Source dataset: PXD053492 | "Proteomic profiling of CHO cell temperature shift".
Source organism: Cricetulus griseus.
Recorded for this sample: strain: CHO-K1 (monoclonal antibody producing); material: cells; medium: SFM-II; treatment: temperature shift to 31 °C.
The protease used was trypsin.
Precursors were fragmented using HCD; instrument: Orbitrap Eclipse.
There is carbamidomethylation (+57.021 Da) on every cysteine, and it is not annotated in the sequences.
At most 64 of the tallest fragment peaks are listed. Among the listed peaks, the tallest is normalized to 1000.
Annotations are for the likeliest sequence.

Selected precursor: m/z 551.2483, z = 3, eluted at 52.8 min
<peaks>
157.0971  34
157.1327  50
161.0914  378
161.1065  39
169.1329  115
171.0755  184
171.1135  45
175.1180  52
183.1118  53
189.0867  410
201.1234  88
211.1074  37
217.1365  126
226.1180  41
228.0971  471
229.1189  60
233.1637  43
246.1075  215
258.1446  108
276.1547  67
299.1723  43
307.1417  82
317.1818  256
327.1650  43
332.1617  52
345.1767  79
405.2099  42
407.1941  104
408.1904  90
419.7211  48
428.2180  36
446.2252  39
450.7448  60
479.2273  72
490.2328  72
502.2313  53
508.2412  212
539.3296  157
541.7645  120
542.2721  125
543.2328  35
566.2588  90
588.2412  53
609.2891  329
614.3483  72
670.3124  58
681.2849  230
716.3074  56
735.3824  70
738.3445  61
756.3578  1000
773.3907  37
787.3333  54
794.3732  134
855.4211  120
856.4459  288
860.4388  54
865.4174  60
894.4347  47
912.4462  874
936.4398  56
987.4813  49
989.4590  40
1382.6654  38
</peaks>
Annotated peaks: 201.1234 [a2], 211.1074 [b2-H2O], 229.1189 [b2], 307.1417 [y2], 408.1904 [y3], 479.2273 [y4], 566.2588 [y5], 588.2412 [b5], 681.2849 [y6], 716.3074 [b6], 787.3333 [b7], 794.3732 [y7], 865.4174 [y8], 936.4398 [y9]
Best hit: EVQCAQAAIDSATCK, 90%
Modified residues: only the fixed ones
Molecular formula: C65H110N20O26S2
Matched intensity: 14%
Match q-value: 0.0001
Neutral mass: 1650.723 Da